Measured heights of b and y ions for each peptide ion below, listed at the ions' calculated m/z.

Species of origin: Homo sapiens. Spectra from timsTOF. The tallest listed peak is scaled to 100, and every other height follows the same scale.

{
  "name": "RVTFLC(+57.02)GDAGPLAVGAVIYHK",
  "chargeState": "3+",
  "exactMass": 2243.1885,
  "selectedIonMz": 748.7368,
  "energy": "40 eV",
  "m_z": [256.177, 284.172, 357.224, 443.761, 447.235, 475.232, 504.293, 510.750, 539.261, 560.319, 584.348, 587.787, 617.377, 644.329, 659.388, 730.425, 734.401, 777.408, 787.446, 834.429, 886.515, 944.493, 949.456, 957.552, 1020.493, 1049.549, 1070.636, 1077.515, 1167.688, 1224.710, 1287.651, 1358.688],
  "abundance": [50, 37, 47, 47, 38, 71, 17, 47, 46, 17, 49, 74, 100, 34, 30, 26, 34, 51, 57, 26, 36, 20, 36, 37, 21, 23, 20, 50, 16, 21, 16, 18],
  "annotation": ["b2", "y2", "b3", "y8^2+", "y3", "b8^2+", "b4", "b9^2+", "b10^2+", "y4", "y11^2+", "b11^2+", "b5", "b12^2+", "y5", "y6", "y15^2+", "b6", "y7", "b7", "y8", "y18^2+", "b8", "y9", "b9", "b20^2+", "y10", "b10", "y11", "y12", "b12", "b13"]
}

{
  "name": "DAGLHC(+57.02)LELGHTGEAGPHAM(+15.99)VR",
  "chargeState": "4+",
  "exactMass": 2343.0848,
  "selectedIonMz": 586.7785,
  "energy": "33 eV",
  "m_z": [244.093, 315.163, 392.200, 421.223, 427.719, 492.240, 492.260, 494.236, 520.751, 571.275, 629.319, 639.804, 652.806, 654.266, 668.315, 681.317, 726.372, 767.350, 783.393, 809.868, 896.393, 925.935, 926.923, 1040.494, 1066.499, 1141.542],
  "abundance": [35, 47, 74, 68, 85, 7, 38, 91, 55, 41, 37, 14, 90, 35, 50, 39, 51, 70, 56, 74, 38, 44, 100, 40, 53, 50],
  "annotation": ["b3", "y5^2+", "y7^2+", "y3", "y8^2+", "y9^2+", "y4", "b5", "y10^2+", "y11^2+", "y5", "y12^2+", "b12^2+", "b6", "y13^2+", "b13^2+", "y6", "b7", "y7", "b16^2+", "b8", "y17^2+", "b18^2+", "y10", "b10", "y11"]
}

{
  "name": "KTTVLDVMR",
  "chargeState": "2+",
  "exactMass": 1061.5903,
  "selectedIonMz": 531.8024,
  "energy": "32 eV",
  "m_z": [306.159, 405.228, 430.266, 520.255, 633.339, 658.377, 732.407, 757.445, 833.455, 934.503],
  "abundance": [28, 100, 45, 89, 85, 23, 44, 35, 77, 70],
  "annotation": ["y2", "y3", "b4", "y4", "y5", "b6", "y6", "b7", "y7", "y8"]
}